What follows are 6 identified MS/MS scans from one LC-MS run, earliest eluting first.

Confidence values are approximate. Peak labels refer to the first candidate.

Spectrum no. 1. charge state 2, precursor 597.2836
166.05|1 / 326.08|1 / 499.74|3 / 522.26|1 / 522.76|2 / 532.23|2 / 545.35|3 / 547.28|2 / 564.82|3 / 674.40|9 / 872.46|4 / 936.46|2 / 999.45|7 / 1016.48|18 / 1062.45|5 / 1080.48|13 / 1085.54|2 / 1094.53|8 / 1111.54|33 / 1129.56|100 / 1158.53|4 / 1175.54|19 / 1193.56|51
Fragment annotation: 545.35 y4; 674.40 y5; 936.46 y7; 1062.45 b8; 872.46 y7-64; 1193.56 prec
Top candidate: QEM(+15.99)DERRTI, probable
Bond coverage: 4 of 8
Protein match: Formin-binding protein 1-like (FNBP1L, Q5T0N5)
Protein positions: 216-224
Taxon: Homo sapiens

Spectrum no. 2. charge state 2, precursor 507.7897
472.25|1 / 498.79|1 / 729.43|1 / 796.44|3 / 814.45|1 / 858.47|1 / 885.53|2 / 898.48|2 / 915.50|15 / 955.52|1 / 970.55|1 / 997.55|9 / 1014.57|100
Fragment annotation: 729.43 y7; 858.47 y8; 472.25 b4; 796.44 b7; 498.79 prec-18(2+); 1014.57 prec
Top candidate: RESVPARTV, probable
Bond coverage: 4 of 8

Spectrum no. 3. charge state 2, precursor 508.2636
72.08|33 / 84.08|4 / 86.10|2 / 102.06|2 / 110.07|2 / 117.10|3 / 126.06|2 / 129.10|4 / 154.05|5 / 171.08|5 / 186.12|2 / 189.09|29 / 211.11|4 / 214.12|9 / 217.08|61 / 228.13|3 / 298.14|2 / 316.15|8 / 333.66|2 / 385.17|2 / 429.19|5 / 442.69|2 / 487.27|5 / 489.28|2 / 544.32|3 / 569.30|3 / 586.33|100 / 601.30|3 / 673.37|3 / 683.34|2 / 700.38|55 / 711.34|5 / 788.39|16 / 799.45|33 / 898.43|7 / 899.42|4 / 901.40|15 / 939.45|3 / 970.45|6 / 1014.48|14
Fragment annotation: 489.28 y4; 586.33 y5; 700.38 y6; 799.45 y7; 217.08 b2; 316.15 b3; 898.43 b8; 569.30 y5-17; 298.14 b3-18; 189.09 a2; 186.12 int VN-28; 214.12 int VN; 72.08 immonium V; 102.06 immonium E
Top candidate: SEVNPNTRV, confident
Bond coverage: 5 of 8

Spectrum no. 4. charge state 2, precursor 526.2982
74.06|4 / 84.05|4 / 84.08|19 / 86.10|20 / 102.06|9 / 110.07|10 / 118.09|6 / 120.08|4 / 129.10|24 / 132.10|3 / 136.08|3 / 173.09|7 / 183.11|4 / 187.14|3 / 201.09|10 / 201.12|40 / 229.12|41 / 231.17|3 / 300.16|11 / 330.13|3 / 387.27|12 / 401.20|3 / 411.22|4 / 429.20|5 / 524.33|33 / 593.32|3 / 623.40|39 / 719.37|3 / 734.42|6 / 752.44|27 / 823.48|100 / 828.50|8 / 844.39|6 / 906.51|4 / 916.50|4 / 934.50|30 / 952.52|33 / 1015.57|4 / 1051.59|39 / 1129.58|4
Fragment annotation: 118.09 y1; 231.17 y2; 387.27 y3; 524.33 y4; 623.40 y5; 752.44 y6; 823.48 y7; 952.52 y8; 229.12 b2; 300.16 b3; 429.20 b4; 411.22 b7(2+); 916.50 b8-18; 201.12 a2; 401.20 a4; 1051.59 prec; 173.09 int EA-28; 201.09 int EA; 330.13 int EAE; 84.05 immonium E-18; 86.10 immonium L/I; 102.06 immonium E; 110.07 immonium H
Top candidate: VEAEVHRLV, confident
Bond coverage: 8 of 8
Protein match: 5'-AMP-activated protein kinase subunit gamma-1 (PRKAG1, P54619)
Protein positions: 293-301
Taxon: Homo sapiens

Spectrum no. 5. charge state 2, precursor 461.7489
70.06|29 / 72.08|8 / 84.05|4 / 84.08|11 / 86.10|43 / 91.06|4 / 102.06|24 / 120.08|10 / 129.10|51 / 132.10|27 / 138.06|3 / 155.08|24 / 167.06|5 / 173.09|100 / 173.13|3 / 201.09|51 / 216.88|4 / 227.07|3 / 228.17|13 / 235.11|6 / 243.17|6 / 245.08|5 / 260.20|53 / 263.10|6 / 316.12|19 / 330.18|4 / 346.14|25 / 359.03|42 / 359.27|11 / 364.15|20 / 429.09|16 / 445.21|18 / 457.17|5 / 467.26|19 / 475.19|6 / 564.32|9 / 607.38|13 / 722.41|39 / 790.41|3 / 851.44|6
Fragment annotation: 132.10 y1; 260.20 y2; 359.27 y3; 607.38 y5; 722.41 y6; 851.44 y7; 201.09 b2; 316.12 b3; 243.17 y2-17; 173.09 a2; 227.07 int ED-18; 228.17 int VK; 235.11 int DF-28; 245.08 int ED; 263.10 int DF; 346.14 int DFT-18; 364.15 int DFT; 72.08 immonium V; 84.05 immonium E-18; 84.08 immonium K-17; 86.10 immonium L/I; 102.06 immonium E; 120.08 immonium F
Top candidate: AEDFTVKI, confident
Bond coverage: 6 of 7
Protein match: Insulin-like growth factor 1 receptor (IGF1R, P08069)
Protein positions: 1144-1151
Taxon: Homo sapiens

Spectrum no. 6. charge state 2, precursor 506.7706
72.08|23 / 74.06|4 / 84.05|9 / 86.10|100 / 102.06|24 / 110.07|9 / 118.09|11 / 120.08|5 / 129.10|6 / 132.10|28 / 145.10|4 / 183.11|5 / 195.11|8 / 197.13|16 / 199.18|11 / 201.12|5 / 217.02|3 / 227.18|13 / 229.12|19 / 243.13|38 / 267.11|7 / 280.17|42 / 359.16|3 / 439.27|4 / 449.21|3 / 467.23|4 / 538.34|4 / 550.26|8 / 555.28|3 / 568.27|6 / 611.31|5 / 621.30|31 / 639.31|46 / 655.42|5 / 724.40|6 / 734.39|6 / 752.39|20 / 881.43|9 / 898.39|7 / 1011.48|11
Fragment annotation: 132.10 y1; 267.11 b2; 467.23 b4; 568.27 b5; 639.31 b6; 752.39 b7; 881.43 b8; 243.13 y2-18; 449.21 b4-18; 550.26 b5-18; 621.30 b6-18; 734.39 b7-18; 611.31 a6; 724.40 a7; 183.11 int SL-18; 201.12 int SL; 74.06 immonium T; 84.05 immonium E-18; 86.10 immonium L/I; 102.06 immonium E; 110.07 immonium H
Top candidate: HESLTALEI, confident
Bond coverage: 6 of 8
Protein match: Exocyst complex component 2 (EXOC2, Q96KP1)
Protein positions: 559-567
Taxon: Homo sapiens

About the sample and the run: organism=Homo sapiens. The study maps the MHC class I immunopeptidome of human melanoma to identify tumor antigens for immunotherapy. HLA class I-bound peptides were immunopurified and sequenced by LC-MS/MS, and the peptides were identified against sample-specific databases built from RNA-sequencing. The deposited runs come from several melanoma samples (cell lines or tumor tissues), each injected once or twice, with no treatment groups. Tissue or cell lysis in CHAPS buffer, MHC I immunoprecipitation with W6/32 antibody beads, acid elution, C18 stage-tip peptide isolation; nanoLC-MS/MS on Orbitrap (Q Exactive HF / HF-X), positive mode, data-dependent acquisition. Enzyme: none (no digestion step).